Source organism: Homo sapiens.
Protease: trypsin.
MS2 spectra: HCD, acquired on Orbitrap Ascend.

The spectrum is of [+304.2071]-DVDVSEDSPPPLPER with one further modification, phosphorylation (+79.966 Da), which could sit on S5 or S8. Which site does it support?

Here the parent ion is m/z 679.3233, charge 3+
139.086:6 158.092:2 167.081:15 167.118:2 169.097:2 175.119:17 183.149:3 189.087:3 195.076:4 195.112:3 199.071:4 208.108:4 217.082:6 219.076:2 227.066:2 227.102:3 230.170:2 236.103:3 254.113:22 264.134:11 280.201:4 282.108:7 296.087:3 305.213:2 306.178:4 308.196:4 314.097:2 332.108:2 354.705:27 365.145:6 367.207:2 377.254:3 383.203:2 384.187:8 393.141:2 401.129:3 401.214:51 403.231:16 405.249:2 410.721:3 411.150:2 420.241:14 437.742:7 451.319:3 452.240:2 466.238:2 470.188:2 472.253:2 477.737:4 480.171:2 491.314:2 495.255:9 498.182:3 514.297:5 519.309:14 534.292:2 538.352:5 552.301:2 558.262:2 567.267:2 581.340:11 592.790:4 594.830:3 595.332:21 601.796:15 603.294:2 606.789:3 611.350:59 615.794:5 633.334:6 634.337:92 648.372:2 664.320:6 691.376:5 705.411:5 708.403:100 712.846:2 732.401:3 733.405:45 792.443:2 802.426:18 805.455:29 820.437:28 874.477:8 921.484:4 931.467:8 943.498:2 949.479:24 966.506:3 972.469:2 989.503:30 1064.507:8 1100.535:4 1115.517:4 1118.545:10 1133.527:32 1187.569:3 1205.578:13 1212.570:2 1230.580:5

Compatible with b5+ at 820.437, b6+ at 949.479 and b7+ at 1064.507: S8. Not compatible: S5. It sits on S8: [+304.2071]-DVDVSEDS[+79.9663]PPPLPER.

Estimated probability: 99%
Fragment matches:
y1+: 175.119
y3+: 401.214
y4+: 514.297
y5+: 611.350
y5++: 306.178
y6+: 708.403
y6++: 354.705
y7+: 805.455
y7++: 403.231
b1+: 420.241
b2+: 519.309
b3+: 634.337
b4+: 733.405
b5+: 820.437
b6+: 949.479
b7+: 1064.507
y1-NH3+: 158.092
y3-H2O+: 383.203
y3-NH3+: 384.187
y6-NH3+: 691.376
y8-H3PO4+: 874.477
y8-H3PO4++: 437.742
y9-H3PO4+: 989.503
y9-H3PO4++: 495.255
y10-H3PO4+: 1118.545
y11-H3PO4+: 1205.578
y11-H3PO4++: 603.294
b5-H2O+: 802.426
b6-H2O+: 931.467
b8-H3PO4+: 1133.527
b9-H3PO4+: 1230.580
a2+: 491.314
a4+: 705.411
a5+: 792.443
a6+: 921.484
int PP-CO: 167.118
int SE-CO: 189.087
int PP: 195.112
int SE-H2O: 199.071
int SE: 217.082
int PE: 227.102
int PPL: 308.196
int SED-H2O: 314.097
int SED: 332.108
int PPPL: 405.249
int PPLPE: 534.292
tag ion: 305.213